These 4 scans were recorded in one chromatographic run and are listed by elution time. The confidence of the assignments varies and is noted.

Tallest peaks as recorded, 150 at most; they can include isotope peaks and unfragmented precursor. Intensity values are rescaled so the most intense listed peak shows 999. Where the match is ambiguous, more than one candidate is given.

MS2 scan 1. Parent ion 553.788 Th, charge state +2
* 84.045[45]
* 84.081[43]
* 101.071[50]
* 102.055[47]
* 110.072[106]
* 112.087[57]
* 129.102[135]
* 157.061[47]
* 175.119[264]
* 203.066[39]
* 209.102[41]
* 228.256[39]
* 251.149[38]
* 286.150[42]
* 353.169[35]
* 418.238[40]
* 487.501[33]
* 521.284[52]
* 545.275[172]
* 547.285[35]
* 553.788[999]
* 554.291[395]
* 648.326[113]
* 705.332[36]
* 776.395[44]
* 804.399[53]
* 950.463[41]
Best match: RAYEQGVQR
Estimated confidence: 0.80
Labelled peaks:
84.045  imm. E-18
101.071  imm. Q
102.055  imm. E
112.087  imm. R-17
175.119  y1
286.150  y2-17
353.169  b6^2
545.275  p-17^2
553.788  p^2
554.291  p^2 iso1
705.332  b6
804.399  b7
950.463  y8

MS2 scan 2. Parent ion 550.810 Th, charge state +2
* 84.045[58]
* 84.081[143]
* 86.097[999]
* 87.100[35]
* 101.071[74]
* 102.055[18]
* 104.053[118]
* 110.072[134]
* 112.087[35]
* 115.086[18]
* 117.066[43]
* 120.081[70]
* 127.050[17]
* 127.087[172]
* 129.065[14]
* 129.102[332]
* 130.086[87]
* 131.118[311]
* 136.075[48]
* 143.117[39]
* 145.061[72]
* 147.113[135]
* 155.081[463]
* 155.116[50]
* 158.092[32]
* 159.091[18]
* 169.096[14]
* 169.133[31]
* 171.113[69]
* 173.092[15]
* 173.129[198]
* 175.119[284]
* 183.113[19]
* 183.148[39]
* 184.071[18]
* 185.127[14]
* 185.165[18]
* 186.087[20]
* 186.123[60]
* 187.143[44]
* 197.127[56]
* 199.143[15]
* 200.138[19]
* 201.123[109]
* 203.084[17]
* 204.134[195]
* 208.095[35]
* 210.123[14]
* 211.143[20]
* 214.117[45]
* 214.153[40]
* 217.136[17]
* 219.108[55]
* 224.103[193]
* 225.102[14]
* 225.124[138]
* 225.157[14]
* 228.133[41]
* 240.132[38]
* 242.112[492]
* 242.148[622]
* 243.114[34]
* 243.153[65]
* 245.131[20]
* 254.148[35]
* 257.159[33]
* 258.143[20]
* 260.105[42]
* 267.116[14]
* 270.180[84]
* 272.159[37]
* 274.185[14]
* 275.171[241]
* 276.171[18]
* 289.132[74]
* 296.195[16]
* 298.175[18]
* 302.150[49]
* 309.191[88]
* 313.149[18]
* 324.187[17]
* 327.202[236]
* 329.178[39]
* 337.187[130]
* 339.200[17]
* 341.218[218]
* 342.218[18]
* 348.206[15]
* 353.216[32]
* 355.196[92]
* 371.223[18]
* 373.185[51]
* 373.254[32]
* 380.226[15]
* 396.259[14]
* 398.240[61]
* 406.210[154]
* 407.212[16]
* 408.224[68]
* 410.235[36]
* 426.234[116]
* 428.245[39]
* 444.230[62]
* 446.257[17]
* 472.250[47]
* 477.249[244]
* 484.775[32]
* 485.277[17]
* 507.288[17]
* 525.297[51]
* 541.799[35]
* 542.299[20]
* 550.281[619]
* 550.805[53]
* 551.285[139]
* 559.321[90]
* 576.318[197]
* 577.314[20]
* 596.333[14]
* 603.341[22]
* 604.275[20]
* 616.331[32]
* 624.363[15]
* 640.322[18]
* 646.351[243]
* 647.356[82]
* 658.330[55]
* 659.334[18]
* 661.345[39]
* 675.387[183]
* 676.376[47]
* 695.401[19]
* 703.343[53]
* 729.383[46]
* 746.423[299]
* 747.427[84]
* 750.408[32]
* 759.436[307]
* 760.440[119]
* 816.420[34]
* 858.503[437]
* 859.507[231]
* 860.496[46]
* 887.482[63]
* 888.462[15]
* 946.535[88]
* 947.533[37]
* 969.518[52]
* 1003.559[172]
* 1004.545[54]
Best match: PGSIAVVAMAGK
Estimated confidence: 0.90
Backbone bonds with an ion: 11 of 11
Labelled peaks:
84.081  imm. K-17
86.097  imm. L/I
87.100  imm. L/I iso1
101.071  int. AG-28
104.053  imm. M
117.066  int. GS-28
127.050  int. GS-18
127.087  a2
129.065  int. AG
129.102  y1-18
130.086  y1-17
143.117  int. AV-28
145.061  int. GS
147.113  y1
155.081  b2
171.113  int. AV
173.129  int. SI-28
183.113  int. SI-18
185.127  int. IA
186.123  y2-18
199.143  int. VV
201.123  int. SI
203.084  int. AM
204.134  y2
214.117  a3
224.103  b3-18
242.112  b3
243.114  b3 iso1
254.148  int. SIA-18
257.159  y3-18
258.143  y3-17
260.105  int. MAG
270.180  int. AVV
272.159  int. SIA
275.171  y3
276.171  y3 iso1
327.202  a4
337.187  b4-18
341.218  int. AVVA
342.218  int. AVVA iso1
355.196  b4
398.240  a5
406.210  y4
407.212  y4 iso1
408.224  b5-18
426.234  b5
477.249  y5
507.288  b6-18
525.297  b6
541.799  p-18^2
542.299  p-18^2 iso1
576.318  y6
675.387  y7
695.401  b8
746.423  y8
747.427  y8 iso1
946.535  y10
947.533  y10 iso1
1003.559  y11

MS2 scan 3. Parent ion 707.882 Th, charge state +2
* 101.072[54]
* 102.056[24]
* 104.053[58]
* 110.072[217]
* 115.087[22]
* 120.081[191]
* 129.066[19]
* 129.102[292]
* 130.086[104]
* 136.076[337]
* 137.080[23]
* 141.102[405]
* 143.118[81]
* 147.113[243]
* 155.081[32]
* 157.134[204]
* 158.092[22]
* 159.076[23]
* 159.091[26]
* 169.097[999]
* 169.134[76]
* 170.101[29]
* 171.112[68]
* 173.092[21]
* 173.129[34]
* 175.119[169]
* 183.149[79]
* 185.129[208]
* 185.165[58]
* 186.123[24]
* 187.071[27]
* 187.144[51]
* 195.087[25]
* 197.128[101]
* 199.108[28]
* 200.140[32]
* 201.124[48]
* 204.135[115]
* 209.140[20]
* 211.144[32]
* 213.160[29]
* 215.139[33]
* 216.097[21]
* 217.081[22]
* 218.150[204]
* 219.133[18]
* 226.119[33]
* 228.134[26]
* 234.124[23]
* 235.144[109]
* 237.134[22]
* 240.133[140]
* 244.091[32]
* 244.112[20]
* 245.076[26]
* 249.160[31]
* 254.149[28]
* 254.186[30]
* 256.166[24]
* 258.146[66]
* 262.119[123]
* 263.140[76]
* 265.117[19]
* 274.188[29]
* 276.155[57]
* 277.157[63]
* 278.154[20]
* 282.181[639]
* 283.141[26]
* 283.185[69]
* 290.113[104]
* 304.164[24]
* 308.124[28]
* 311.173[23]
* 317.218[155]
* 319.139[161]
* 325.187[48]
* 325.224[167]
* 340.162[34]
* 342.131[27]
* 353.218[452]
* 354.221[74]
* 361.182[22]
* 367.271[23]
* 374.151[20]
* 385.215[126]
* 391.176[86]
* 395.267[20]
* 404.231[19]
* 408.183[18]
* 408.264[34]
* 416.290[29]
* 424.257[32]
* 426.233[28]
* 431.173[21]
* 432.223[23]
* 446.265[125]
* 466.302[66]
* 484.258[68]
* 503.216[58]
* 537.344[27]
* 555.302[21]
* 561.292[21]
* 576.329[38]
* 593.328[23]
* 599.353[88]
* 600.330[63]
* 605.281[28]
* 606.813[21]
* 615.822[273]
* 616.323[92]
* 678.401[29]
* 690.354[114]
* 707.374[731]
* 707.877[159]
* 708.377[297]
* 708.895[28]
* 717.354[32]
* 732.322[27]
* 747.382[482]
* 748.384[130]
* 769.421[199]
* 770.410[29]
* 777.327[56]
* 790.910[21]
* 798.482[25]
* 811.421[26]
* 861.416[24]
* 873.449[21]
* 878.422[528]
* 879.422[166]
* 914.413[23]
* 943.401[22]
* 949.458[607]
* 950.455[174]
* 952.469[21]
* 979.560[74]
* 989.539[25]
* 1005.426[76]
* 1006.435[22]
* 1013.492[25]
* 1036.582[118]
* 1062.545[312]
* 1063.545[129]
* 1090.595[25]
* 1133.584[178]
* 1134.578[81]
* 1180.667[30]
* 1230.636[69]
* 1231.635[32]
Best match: IAPALAMGNC(cam)VVAK
Estimated confidence: 0.90
Backbone bonds with an ion: 11 of 13
Labelled peaks:
104.053  imm. M
129.102  y1-18
130.086  y1-17
141.102  int. AP-28
143.118  int. VA-28
147.113  y1
157.134  a2
169.097  int. AP
170.101  int. AP iso1
171.112  int. VA
185.129  b2
200.140  y2-18
201.124  y2-17
218.150  y2
240.133  int. APA
254.186  a3
256.166  int. ALA
282.181  b3
283.185  b3 iso1
317.218  y3
325.224  a4
353.218  b4
354.221  b4 iso1
374.151  int. NC(cam)V
416.290  y4
431.173  int. GNC(cam)V
466.302  b5
484.258  int. PALAM
537.344  b6
615.822  y12^2
616.323  y12^2 iso1
690.354  y6
707.877  p^2
747.382  y7
748.384  y7 iso1
878.422  y8
879.422  y8 iso1
949.458  y9
950.455  y9 iso1
1062.545  y10
1063.545  y10 iso1
1133.584  y11
1134.578  y11 iso1
1230.636  y12
1231.635  y12 iso1

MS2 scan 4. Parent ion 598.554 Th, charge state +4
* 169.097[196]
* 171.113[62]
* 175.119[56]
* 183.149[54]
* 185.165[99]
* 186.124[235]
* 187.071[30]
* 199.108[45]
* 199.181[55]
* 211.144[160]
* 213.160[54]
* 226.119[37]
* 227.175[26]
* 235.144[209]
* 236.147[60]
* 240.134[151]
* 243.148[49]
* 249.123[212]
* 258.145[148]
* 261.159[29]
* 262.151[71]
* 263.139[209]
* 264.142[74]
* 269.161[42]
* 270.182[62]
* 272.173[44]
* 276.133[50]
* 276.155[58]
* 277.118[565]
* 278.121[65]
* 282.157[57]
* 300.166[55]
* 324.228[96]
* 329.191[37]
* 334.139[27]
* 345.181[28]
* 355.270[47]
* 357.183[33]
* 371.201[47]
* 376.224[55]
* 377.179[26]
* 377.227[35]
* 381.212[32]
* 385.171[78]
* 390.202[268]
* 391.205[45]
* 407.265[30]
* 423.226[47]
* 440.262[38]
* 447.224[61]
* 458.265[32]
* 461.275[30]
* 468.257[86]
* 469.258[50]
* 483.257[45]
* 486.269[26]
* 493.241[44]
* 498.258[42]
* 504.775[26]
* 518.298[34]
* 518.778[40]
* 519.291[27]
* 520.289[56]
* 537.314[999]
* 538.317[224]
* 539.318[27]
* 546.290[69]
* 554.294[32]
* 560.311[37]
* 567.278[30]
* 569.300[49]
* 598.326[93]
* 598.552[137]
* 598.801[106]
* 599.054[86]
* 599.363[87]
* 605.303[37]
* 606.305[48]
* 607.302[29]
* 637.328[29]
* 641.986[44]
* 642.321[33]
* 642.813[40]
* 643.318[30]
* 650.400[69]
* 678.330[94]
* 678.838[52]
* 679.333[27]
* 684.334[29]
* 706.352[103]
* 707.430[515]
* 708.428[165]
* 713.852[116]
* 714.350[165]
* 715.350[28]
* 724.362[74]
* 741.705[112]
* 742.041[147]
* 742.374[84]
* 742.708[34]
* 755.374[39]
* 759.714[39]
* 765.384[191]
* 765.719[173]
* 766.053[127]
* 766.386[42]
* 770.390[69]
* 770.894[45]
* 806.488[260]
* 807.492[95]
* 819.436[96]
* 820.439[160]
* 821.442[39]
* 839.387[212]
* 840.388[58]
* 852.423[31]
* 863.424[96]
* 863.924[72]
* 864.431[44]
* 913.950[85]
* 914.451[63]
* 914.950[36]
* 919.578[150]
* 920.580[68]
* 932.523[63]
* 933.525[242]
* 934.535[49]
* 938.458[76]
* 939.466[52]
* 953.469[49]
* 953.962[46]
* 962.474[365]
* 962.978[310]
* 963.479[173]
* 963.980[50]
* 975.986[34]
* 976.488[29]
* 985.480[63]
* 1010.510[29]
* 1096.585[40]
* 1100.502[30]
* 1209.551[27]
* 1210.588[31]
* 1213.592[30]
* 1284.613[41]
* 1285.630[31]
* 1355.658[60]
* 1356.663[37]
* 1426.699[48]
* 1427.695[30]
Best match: PAGGGKPTGELAAAIDRDFGSFEK
Estimated confidence: 0.90
Backbone bonds with an ion: 17 of 23
Labelled peaks:
169.097  b2
226.119  b3
258.145  y2-18
276.155  y2
300.166  int. GGGK
385.171  int. PTGE
423.226  y3
468.257  b6
469.258  b6 iso1
483.257  b11^2
493.241  y8^2
498.258  int. PTGEL
518.778  b12^2
554.294  b13^2
567.278  y5
598.552  p^4
598.801  p^4 iso1
599.054  p^4 iso2
641.986  y18^3
642.321  y18^3 iso1
642.813  y11^2
643.318  y11^2 iso1
678.330  y12^2
678.838  y12^2 iso1
706.352  b9-17
713.852  y13^2
714.350  y6
715.350  y6 iso1
741.705  y22^3
742.041  y22^3 iso1
742.374  y22^3 iso2
742.708  y22^3 iso3
765.384  y23^3
765.719  y23^3 iso1
766.053  y23^3 iso2
766.386  y23^3 iso3
770.390  y14^2
770.894  y14^2 iso1
852.423  b10
863.424  y16^2
863.924  y16^2 iso1
864.431  y16^2 iso2
913.950  y17^2
914.451  y17^2 iso1
914.950  y17^2 iso2
953.469  y18-18^2
962.474  y18^2
962.978  y18^2 iso1
963.479  y18^2 iso2
963.980  y18^2 iso3
975.986  b21-18^2
976.488  b21-18^2 iso1
985.480  y8
1100.502  y9
1213.592  y10
1284.613  y11
1355.658  y12
1356.663  y12 iso1
1426.699  y13
1427.695  y13 iso1
Further peaks fit a co-eluting peptide: FELVGIPPAPR, 2+, precursor 598.35. Ions: y1 175.119, y2 272.173, b2 277.118, b3 390.202, y4 440.262, y5 537.314, b5 546.290, y6 650.400, y8 806.488, y9 919.578

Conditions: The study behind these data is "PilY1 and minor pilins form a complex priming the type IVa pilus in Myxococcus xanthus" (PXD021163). The material is from Myxococcus xanthus DK 1622. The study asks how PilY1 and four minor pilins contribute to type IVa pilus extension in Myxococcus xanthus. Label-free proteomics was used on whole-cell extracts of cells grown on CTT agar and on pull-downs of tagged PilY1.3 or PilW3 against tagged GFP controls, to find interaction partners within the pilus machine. The sample: strain: DK1622 derivative. The enzyme used for digestion was trypsin. These spectra were measured on Q Exactive.